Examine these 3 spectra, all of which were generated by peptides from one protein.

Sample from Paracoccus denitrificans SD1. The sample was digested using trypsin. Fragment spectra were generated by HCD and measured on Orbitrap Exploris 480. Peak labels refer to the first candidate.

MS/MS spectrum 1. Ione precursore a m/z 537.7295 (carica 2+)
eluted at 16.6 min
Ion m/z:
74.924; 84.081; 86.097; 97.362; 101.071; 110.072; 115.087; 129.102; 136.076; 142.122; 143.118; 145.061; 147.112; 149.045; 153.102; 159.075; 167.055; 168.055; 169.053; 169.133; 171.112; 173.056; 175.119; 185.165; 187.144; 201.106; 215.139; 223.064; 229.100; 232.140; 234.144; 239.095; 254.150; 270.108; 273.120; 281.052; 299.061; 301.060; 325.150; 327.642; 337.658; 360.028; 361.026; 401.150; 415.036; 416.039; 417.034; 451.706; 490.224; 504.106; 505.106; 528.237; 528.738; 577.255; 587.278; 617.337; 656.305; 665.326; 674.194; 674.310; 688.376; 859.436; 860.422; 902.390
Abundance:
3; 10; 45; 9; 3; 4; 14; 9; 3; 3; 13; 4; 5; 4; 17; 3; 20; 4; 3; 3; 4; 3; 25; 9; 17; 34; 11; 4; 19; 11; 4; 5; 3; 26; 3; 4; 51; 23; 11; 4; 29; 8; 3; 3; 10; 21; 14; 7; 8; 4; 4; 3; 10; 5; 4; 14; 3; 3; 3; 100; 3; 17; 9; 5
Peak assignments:
- 145.061: a2
- 173.056: b2
- 175.119: y1
- 270.108: b3
- 273.120: y2-NH3
- 337.658: y6²⁺
- 401.150: b4
- 451.706: y8²⁺
- 490.224: y4
- 577.255: y5
- 656.305: y6-H2O
- 674.310: y6
- 902.390: y8
Ranked matches:
* GDPMPSAEDR	0.99

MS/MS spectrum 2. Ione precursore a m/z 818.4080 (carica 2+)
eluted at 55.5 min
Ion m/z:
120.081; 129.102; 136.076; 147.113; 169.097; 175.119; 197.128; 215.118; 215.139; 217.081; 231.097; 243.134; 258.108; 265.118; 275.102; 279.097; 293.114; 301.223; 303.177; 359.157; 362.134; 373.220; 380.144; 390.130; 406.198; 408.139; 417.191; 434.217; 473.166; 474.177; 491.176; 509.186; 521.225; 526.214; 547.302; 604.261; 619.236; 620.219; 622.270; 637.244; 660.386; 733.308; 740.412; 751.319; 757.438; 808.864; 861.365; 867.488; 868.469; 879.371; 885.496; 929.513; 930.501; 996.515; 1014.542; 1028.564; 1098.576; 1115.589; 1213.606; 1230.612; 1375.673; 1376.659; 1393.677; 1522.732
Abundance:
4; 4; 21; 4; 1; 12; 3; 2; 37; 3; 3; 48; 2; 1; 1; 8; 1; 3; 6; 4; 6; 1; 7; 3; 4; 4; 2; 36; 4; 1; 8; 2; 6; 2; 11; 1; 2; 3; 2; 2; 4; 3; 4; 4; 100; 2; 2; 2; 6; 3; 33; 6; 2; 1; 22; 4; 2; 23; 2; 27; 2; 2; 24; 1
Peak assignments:
- 136.076: Imm-Y
- 175.119: y1
- 215.139: a2
- 217.081: DT internal
- 231.097: TE internal
- 243.134: b2
- 258.108: EQ internal
- 265.118: EY-CO internal
- 275.102: EY-H2O internal
- 279.097: YD internal
- 293.114: EY internal
- 303.177: y2
- 359.157: TEQ internal
- 362.134: YDT-H2O internal
- 380.144: YDT internal
- 390.130: EYD-H2O internal
- 406.198: b3
- 408.139: EYD internal
- 417.191: y3-NH3
- 434.217: y3
- 509.186: EYDT internal
- 521.225: b4
- 547.302: y4
- 604.261: b5-H2O
- 622.270: b5
- 660.386: y5
- 733.308: b6-H2O
- 740.412: y6-NH3
- 751.319: b6
- 757.438: y6
- 861.365: b7-H2O
- 868.469: y7-NH3
- 879.371: b7
- 885.496: y7
- 1014.542: y8
- 1115.589: y9
- 1230.612: y10
- 1375.673: y11-H2O
- 1376.659: y11-NH3
- 1393.677: y11
- 1522.732: y12
Ranked matches:
* LEYDTEQPLIMQR	0.99

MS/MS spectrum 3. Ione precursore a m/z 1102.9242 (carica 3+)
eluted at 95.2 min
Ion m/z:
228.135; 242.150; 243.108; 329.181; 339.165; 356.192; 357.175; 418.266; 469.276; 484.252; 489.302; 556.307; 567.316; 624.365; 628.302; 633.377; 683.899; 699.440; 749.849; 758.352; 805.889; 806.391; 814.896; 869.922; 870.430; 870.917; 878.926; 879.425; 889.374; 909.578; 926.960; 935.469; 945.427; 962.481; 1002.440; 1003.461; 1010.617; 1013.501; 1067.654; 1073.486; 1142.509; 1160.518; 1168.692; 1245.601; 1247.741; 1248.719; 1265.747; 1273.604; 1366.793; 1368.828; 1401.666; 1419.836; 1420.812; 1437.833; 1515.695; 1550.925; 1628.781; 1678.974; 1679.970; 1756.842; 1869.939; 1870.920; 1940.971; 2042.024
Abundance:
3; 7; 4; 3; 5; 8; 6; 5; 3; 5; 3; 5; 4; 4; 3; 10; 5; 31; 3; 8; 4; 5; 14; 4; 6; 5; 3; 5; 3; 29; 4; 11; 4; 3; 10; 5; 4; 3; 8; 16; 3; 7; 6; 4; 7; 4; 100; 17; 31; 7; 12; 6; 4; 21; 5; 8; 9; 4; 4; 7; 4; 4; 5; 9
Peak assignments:
- 228.135: NL internal
- 242.150: IQ internal
- 243.108: QN internal
- 329.181: SIQ internal
- 356.192: IQN internal
- 357.175: TPTG internal
- 418.266: y4
- 469.276: IQNL internal
- 484.252: QNLQ internal
- 489.302: y5
- 567.316: PTGTPI internal
- 624.365: y13-H2O²⁺
- 628.302: b12-H2O²⁺
- 633.377: y13²⁺
- 683.899: y14²⁺
- 699.440: y7
- 749.849: b14-NH3²⁺
- 758.352: b14²⁺
- 805.889: b15-H2O²⁺
- 806.391: b15-NH3²⁺
- 814.896: b15²⁺
- 869.922: b16-H2O²⁺
- 870.430: b16-H2O²⁺ 13C
- 878.926: b16²⁺
- 879.425: b16²⁺ 13C
- 889.374: b8
- 909.578: y9
- 926.960: b17-NH3²⁺
- 935.469: b17²⁺
- 962.481: b18-NH3²⁺
- 1002.440: b9
- 1010.617: y10
- 1067.654: y11
- 1073.486: b10
- 1142.509: b11-H2O
- 1160.518: b11
- 1168.692: y12
- 1245.601: a12
- 1247.741: y13-H2O
- 1248.719: y13-NH3
- 1265.747: y13
- 1273.604: b12
- 1366.793: y14
- 1401.666: b13
- 1420.812: y15-NH3
- 1437.833: y15
- 1515.695: b14
- 1550.925: y16
- 1628.781: b15
- 1678.974: y17
- 1679.970: y17 13C
- 1756.842: b16
- 1869.939: b17
- 1940.971: b18
- 2042.024: b19
Ranked matches:
* GSQEDRESLASIQNLQLATPTGTPIPLASLAK	0.99

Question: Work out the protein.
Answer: Acriflavin resistance protein (Pden_2655, A1B5E8).

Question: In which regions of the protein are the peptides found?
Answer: GSQEDRESLASIQNLQLATPTGTPIPLASLAK (755-786), LEYDTEQPLIMQR (787-799), GDPMPSAEDR (1015-1024).

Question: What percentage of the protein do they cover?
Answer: 55 of the 1031 residues, or 5%.